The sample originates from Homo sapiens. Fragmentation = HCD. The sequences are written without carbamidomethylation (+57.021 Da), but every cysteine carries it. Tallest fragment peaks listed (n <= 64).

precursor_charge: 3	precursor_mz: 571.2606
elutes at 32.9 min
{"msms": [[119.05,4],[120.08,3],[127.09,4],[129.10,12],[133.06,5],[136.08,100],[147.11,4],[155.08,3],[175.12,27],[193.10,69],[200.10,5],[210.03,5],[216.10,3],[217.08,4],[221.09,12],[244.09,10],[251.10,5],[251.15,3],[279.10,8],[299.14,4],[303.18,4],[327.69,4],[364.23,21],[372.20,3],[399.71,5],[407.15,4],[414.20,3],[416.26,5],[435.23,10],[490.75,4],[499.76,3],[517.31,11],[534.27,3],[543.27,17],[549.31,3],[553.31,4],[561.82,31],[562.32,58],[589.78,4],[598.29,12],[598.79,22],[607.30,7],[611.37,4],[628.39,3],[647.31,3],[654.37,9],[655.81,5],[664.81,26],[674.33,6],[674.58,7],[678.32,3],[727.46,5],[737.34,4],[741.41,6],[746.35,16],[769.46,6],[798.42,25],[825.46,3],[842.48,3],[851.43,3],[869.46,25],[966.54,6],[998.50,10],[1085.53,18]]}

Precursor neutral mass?
The expression (m/z − 1.00728) × 3 evaluates to 1710.760 Da.

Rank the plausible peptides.
- GYYN(deam)QSEAGSHTLQR 95%

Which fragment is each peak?
136.08 = Imm-Y | 175.12 = y1 | 193.10 = a2 | 216.10 = internal QS | 217.08 = internal SE | 221.09 = b2 | 244.09 = internal N(deam)Q | 251.10 = internal YN(deam)-28 | 279.10 = internal YN(deam) | 303.18 = y2 | 327.69 = y5(2+) | 399.71 = y7(2+) | 416.26 = y3 | 435.23 = y8(2+) | 490.75 = y9-18(2+) | 499.76 = y9(2+) | 517.31 = y4 | 534.27 = y10-18(2+) | 543.27 = y10(2+) | 598.29 = y11-18(2+) | 598.79 = y11-17(2+) | 607.30 = y11(2+) | 654.37 = y5 | 655.81 = y12-18(2+) | 664.81 = y12(2+) | 737.34 = y13-18(2+) | 741.41 = y6 | 746.35 = y13(2+) | 798.42 = y7 | 869.46 = y8 | 998.50 = y9 | 1085.53 = y10

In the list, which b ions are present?
b2.

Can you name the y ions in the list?
y1, y2, y3, y4, y5, y6, y7, y8, y9, y10, y11, y12 and y13.

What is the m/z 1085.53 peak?
m/z 1085.53 corresponds to y10, i.e. the last 10 residues (SEAGSHTLQR), charge 1+.

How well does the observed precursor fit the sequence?
The theoretical m/z is 571.2605, which gives an error of +0.1 ppm.